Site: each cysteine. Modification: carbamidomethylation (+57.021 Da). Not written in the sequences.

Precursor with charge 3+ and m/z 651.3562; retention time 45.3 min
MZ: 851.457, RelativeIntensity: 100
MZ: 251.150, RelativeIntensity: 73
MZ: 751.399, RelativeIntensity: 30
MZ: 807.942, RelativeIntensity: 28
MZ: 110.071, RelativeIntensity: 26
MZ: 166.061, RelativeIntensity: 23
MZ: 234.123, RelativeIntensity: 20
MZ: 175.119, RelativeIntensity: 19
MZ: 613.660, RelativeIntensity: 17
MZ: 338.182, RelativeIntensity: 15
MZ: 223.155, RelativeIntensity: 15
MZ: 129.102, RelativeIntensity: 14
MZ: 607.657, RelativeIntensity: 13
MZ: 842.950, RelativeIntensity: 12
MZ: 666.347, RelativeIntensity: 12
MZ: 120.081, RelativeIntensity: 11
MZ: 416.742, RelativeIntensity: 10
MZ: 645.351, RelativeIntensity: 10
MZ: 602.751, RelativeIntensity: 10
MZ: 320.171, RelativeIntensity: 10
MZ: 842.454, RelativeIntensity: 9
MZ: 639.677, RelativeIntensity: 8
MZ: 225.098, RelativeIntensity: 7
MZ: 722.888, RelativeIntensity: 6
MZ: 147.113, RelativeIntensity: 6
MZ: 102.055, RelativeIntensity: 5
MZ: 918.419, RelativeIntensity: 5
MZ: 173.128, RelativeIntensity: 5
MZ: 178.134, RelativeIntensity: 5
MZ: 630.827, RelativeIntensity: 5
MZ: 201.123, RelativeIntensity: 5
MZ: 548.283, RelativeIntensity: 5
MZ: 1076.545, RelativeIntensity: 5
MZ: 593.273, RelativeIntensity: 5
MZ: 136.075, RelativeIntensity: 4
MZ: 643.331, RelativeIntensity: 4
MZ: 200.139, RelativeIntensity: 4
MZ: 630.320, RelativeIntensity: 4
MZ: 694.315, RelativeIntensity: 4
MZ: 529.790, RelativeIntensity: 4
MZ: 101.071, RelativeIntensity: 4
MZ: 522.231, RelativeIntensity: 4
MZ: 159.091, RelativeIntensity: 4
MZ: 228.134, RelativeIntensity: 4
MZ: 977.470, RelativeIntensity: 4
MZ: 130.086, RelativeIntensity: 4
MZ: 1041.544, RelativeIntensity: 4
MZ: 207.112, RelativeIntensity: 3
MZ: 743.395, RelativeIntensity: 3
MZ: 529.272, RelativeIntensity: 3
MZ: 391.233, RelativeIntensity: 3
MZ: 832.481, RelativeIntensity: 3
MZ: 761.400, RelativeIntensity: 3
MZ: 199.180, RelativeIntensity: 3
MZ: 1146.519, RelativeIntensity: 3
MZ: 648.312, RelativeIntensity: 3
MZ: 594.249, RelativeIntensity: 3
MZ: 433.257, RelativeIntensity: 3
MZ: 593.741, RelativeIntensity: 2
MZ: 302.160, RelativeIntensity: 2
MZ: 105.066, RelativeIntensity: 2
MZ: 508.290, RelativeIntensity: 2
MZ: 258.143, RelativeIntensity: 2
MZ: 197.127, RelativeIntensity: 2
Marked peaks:
m/z 175.119: y1 +R
m/z 548.283: y4 +PFE
m/z 832.481: y6 +KR
m/z 416.742: y6 2+
m/z 529.790: y8 2+ +PE
m/z 630.827: y10 2+ +AM
m/z 666.347: y11 2+ +A
m/z 722.888: y12 2+ +L
m/z 751.399: y13 2+ +G
m/z 807.942: y14 2+ +L
m/z 851.457: y15 2+ +S
m/z 613.660: y16 3+ +H
m/z 251.150: b2 +LH
m/z 338.182: b3 +S
m/z 508.290: b5 +LG
m/z 1041.544: y8-NH3
m/z 842.454: y15-H2O 2+
m/z 842.950: y15-NH3 2+
m/z 320.171: b3-H2O
m/z 433.257: b4-H2O
m/z 223.155: a2
m/z 645.351: precursor-H2O 3+
m/z 173.128: SL-CO internal
m/z 201.123: SL internal
m/z 225.098: HS internal
m/z 258.143: EK internal
m/z 102.055: imm(E)
m/z 110.071: imm(H)
m/z 120.081: imm(F)
Peptide call: LHSLGLAAMPEKRPFER, probability 99%
PTMs: none
Formula: C87H142N26O23S
Theoretical neutral mass: 1951.0462 Da
Mass error: +0.3 ppm
Explained intensity: 70%
Observed mass: 1951.047 Da
Residues the ladder does not order: A8-M9, P10-E11, K12-R13, P14-E16

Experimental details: Species sampled: Homo sapiens. Ejaculated human spermatozoa proteins fractionated and trypsin-digested; shotgun LC-MS/MS on Q Exactive instruments, with targeted LC-SRM and immunohistochemistry validation. Recorded for this sample: material: ejaculated spermatozoa. The peptides come from proteins digested with trypsin. The technique used to fragment the peptides was HCD.